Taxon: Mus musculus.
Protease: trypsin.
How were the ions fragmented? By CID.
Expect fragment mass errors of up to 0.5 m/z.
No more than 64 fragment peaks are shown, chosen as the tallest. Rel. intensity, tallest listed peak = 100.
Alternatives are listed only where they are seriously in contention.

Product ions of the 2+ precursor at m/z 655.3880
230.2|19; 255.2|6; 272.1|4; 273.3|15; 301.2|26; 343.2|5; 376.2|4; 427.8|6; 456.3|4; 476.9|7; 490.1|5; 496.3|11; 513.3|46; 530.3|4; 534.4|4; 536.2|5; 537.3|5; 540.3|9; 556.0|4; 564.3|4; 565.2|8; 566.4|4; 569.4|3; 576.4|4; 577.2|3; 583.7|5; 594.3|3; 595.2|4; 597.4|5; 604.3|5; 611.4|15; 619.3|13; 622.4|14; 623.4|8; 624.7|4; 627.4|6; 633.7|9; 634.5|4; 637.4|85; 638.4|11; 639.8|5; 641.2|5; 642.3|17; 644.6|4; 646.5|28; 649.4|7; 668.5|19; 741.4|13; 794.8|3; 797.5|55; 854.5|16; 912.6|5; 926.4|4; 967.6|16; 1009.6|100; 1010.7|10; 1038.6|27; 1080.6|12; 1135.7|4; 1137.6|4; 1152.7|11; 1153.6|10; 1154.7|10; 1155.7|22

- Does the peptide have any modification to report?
  Yes, it carries a TMT 6/10/11-plex tag on the N-terminus.

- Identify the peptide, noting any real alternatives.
  (tmt)-APDEVLLAPR [0.99]

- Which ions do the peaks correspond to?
  1009.6 y9, 797.5 y7, 513.3 b3, 646.5 precursor-H2O++, 1038.6 b8, 301.2 b1, 668.5 y6, 642.3 b4, 967.6 b7, 854.5 b6, 273.3 a1, 741.4 b5, 496.3 b3-NH3 or y9-H2O++, 1010.7 y9 iso1, 255.2 y2-NH3, 912.6 y8, 343.2 y3, 272.1 y2, 1135.7 b9, 456.3 y4, 569.4 y5

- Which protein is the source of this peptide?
  Adenosine 3'-phospho 5'-phosphosulfate transporter 1 (Slc35b2, Q91ZN5), residues 88 to 97.